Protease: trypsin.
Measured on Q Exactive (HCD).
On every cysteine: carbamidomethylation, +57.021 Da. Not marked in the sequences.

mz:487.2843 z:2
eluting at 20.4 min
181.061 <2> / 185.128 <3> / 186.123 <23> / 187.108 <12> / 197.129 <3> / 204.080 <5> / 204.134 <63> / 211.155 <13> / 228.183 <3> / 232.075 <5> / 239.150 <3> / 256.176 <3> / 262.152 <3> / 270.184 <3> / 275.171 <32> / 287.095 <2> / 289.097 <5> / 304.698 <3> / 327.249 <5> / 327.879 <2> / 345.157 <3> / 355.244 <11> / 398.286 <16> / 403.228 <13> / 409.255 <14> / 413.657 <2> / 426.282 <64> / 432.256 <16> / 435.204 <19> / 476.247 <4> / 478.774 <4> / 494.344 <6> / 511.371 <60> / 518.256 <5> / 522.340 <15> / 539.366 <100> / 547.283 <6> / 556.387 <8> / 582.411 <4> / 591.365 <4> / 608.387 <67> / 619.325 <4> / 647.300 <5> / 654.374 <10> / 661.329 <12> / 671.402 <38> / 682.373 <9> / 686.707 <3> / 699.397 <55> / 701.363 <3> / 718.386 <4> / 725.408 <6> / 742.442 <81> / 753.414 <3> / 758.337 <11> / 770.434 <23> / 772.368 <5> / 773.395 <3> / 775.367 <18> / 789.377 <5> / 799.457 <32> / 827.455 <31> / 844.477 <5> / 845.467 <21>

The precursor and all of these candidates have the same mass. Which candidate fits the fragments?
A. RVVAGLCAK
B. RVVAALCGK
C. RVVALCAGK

Candidate C, RVVALCAGK.

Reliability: high, 99%
Marked peaks: 204.134 (y2) | 275.171 (y3) | 435.204 (y4) | 619.325 (y6) | 718.386 (y7) | 256.176 (b2) | 355.244 (b3) | 426.282 (b4) | 539.366 (b5) | 270.184 (b5(2+)) | 699.397 (b6) | 770.434 (b7) | 827.455 (b8) | 186.123 (y2-H2O) | 187.108 (y2-NH3) | 701.363 (y7-NH3) | 239.150 (b2-NH3) | 409.255 (b4-NH3) | 522.340 (b5-NH3) | 682.373 (b6-NH3) | 753.414 (b7-NH3) | 228.183 (a2) | 327.249 (a3) | 398.286 (a4) | 511.371 (a5) | 671.402 (a6) | 742.442 (a7) | 799.457 (a8) | 478.774 (p-NH3(2+)) | 185.128 (internal AL) | 204.080 (internal CA-CO) | 232.075 (internal CA) | 289.097 (internal CAG) | 345.157 (internal ALC)